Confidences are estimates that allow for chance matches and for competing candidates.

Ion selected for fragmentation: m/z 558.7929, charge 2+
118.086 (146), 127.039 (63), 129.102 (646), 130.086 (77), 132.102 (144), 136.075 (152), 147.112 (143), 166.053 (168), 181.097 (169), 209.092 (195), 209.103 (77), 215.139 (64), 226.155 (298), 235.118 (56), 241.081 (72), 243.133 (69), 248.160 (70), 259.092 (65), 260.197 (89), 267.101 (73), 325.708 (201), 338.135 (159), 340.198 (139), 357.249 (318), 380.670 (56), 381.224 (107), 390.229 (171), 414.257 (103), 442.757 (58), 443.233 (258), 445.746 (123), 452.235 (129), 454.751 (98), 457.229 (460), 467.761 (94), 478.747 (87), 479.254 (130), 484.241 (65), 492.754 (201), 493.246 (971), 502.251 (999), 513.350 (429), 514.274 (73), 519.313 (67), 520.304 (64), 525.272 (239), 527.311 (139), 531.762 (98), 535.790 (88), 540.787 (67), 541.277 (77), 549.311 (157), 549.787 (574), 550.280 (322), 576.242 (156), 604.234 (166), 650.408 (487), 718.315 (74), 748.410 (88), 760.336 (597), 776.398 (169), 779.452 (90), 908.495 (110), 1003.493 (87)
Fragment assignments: 132.102 y1, 181.097 a2, 209.092 b2, 226.155 PK internal, 241.081 EE-H2O internal, 259.092 EE internal, 260.197 y2, 325.708 y5(2+), 338.135 b3, 357.249 y3, 380.670 b6(2+), 381.224 y6-H2O(2+), 390.229 y6(2+), 445.746 y7-H2O(2+), 454.751 y7(2+), 484.241 b8-H2O(2+), 493.246 b8(2+), 513.350 y4, 519.313 HRPK internal, 549.787 precursor-H2O(2+), 550.280 precursor-NH3(2+), 576.242 a5, 604.234 b5, 650.408 y5, 760.336 b6, 779.452 y6, 908.495 y7
Suggested sequence: (-17.03)-QPEEHRPKI, probability 99%
Mods: cyclisation to pyroglutamate on the N-terminus; Chemical formula: C49H77N15O15; Monoisotopic mass: 1115.5724 Da; Intensity explained: 52%; Protein match: RNA-binding protein 25 (RBM25, P49756); Location: 658-666

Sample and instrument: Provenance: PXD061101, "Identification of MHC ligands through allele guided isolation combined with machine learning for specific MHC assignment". Organism: Homo sapiens. The peptides were measured without protease digestion. MS/MS on Q Exactive, fragmentation by HCD.